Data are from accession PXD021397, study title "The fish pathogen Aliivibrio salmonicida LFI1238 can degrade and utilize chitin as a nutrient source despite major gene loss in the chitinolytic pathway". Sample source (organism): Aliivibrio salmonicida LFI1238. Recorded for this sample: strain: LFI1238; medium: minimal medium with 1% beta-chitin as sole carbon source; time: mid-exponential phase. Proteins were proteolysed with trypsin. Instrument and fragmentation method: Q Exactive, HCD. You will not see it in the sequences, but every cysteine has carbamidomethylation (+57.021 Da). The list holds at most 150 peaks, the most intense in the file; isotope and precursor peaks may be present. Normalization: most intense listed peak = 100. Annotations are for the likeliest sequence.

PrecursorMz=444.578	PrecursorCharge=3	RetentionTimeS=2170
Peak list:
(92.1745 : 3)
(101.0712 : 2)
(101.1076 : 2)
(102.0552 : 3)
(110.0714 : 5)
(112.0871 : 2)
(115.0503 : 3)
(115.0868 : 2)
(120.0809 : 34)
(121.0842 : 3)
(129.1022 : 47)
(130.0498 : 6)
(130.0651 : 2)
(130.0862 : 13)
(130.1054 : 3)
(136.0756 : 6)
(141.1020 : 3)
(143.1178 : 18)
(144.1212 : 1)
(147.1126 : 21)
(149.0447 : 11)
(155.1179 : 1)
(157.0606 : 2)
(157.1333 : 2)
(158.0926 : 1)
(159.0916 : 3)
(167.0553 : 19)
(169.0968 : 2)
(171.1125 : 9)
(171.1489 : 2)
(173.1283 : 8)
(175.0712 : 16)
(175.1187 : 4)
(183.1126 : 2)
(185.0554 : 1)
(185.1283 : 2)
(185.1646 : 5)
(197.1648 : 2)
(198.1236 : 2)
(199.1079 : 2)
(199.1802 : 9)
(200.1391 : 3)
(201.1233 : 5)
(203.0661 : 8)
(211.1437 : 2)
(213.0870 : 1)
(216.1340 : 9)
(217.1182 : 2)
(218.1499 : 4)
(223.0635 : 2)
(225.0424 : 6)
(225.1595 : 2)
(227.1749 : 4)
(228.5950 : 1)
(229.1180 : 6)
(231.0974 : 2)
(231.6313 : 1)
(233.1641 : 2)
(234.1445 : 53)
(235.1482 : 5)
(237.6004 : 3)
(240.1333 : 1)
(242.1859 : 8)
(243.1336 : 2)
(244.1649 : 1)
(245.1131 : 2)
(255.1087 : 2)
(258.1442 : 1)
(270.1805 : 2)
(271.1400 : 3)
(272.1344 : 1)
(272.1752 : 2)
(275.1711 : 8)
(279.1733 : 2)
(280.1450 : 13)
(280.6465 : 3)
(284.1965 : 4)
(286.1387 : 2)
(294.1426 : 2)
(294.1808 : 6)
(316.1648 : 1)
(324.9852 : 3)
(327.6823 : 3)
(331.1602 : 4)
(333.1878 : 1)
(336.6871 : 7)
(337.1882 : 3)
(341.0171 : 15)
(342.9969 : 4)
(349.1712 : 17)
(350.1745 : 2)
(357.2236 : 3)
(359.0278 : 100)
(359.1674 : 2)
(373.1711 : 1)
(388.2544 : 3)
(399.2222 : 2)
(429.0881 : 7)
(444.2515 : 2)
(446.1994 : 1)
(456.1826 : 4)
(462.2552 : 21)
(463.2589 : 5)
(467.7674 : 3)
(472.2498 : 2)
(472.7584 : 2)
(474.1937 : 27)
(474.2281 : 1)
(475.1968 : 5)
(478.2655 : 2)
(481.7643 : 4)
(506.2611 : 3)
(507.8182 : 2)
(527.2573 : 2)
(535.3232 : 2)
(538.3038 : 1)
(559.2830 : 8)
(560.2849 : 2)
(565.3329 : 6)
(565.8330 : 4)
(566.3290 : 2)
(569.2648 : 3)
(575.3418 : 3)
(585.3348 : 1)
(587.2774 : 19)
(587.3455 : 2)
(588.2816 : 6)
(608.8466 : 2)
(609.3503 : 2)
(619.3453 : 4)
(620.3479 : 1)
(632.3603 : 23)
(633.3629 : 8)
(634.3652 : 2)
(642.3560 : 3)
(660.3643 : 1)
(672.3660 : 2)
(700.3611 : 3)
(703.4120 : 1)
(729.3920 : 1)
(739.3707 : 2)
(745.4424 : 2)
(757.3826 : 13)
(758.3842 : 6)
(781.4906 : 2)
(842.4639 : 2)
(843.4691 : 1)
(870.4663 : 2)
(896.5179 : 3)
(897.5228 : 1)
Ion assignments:
y1 147.1126
y2 234.1445
y3 349.1712
y4 462.2552
y4²⁺ 231.6313
y5 575.3418
y6 632.3603
y7 745.4424
y9²⁺ 507.8182
y10²⁺ 565.3329
y11²⁺ 608.8466
b2 203.0661
b4 474.1937
b4²⁺ 237.6004
b5 587.2774
b5²⁺ 294.1426
b6 700.3611
b7 757.3826
b8 870.4663
y1-H2O 129.1022
y1-NH3 130.0862
y2-H2O 216.1340
y2-NH3 217.1182
y3-H2O 331.1602
b2-H2O 185.0554
b4-H2O 456.1826
b4-H2O²⁺ 228.5950
b5-H2O 569.2648
b7-H2O 739.3707
a2 175.0712
a4 446.1994
a5 559.2830
a6 672.3660
a7 729.3920
internal ILG 284.1965
internal SDR 359.1674
internal GILD 399.2222
internal SDRI 472.2498
immonium K 101.1076
immonium R-NH3 112.0871
y2 isotope 235.1482
y3 isotope 350.1745
y4 isotope 463.2589
b4 isotope 475.1968
a5 isotope 560.2849
y10²⁺ isotope 565.8330
b5 isotope 588.2816
y11²⁺ isotope 609.3503
y6 isotope 633.3629
y6 2nd isotope 634.3652
b7 isotope 758.3842
Rank 1: DSDRILGILDSK (high, 99%)
Mods: none
Molecular formula: C56H98N16O21
Monoisotopic mass: 1330.7092 Da
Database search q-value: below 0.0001
From protein: Septum site-determining protein MinD (minD, B6EIV7)
Species: Aliivibrio salmonicida
Measured neutral mass: 1330.712 Da